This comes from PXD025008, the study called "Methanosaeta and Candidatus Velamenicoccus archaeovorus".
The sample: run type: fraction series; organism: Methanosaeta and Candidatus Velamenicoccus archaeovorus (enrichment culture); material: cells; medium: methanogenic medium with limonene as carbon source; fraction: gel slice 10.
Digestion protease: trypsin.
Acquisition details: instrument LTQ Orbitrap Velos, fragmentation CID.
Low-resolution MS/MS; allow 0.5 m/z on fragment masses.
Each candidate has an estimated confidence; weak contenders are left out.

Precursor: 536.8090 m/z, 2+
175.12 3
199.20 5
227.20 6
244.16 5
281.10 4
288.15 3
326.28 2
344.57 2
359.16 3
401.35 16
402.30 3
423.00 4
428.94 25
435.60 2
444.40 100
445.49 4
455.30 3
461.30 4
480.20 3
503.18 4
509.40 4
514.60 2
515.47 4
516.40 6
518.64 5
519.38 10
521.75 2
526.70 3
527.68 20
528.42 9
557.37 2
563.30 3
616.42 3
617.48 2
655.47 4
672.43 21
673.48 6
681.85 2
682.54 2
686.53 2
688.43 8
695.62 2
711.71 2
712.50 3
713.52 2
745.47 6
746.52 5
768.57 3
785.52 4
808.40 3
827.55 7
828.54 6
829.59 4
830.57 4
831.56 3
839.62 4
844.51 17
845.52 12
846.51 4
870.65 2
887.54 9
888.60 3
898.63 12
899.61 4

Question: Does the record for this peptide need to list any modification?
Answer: No, none.

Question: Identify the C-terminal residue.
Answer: That is arginine (R).

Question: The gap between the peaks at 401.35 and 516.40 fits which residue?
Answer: A gap of 115.05 fits aspartate (D), residue mass 115.03.

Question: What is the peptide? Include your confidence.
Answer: SEAIRDLIR (very high, 98%)

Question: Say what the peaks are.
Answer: 175.12: y1, 199.20: b2-H2O, 288.15: b3, 401.35: y3, 402.30: y3 M+1, 428.94: y7(2+), 516.40: y4, 527.68: prec-H2O(2+), 557.37: b5, 672.43: b6 or y5, 839.62: y7-NH3, 898.63: b8, 899.61: b8 M+1

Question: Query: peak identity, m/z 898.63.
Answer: What appears at m/z 898.63 is b8, namely the first 8 residues (SEAIRDLI), charge 1+.

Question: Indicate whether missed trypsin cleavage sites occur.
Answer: 1, located after R5.